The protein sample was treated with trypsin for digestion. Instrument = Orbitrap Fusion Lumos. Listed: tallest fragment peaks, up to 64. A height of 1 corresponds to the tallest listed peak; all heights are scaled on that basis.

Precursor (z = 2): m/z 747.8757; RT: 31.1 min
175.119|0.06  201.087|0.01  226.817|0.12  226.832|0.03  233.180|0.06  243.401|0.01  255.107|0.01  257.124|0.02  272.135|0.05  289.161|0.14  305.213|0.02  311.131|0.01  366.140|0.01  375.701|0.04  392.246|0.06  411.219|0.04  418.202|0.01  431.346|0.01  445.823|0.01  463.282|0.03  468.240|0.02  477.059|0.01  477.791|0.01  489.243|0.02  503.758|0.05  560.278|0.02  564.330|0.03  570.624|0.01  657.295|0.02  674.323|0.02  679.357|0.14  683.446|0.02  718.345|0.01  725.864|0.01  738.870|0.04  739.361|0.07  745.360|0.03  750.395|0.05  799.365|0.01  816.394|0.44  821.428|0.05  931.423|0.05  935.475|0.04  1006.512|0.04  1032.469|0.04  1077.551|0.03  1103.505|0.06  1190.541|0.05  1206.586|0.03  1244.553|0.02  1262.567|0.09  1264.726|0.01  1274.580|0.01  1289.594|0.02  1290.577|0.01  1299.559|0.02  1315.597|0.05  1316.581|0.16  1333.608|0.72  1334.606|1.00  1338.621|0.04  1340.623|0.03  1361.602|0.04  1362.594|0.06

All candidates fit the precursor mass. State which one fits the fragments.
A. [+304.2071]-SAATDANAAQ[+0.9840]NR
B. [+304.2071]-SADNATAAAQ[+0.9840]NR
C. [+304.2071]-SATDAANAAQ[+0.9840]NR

Option C.

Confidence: 0.99
Fragment annotation: 175.119 -> y1+, 289.161 -> y2+, 418.202 -> y3+, 489.243 -> y4+, 560.278 -> y5+, 674.323 -> y6+, 745.360 -> y7+, 816.394 -> y8+, 931.423 -> y9+, 1032.469 -> y10+, 1103.505 -> y11+, 392.246 -> b1+, 463.282 -> b2+, 564.330 -> b3+, 679.357 -> b4+, 750.395 -> b5+, 821.428 -> b6+, 935.475 -> b7+, 1006.512 -> b8+, 1077.551 -> b9+, 1206.586 -> b10+, 272.135 -> y2-NH3+, 657.295 -> y6-NH3+, 799.365 -> y8-NH3+, 738.870 -> prec-H2O++, 739.361 -> prec-NH3++, 257.124 -> internal AAN, 305.213 -> intact tag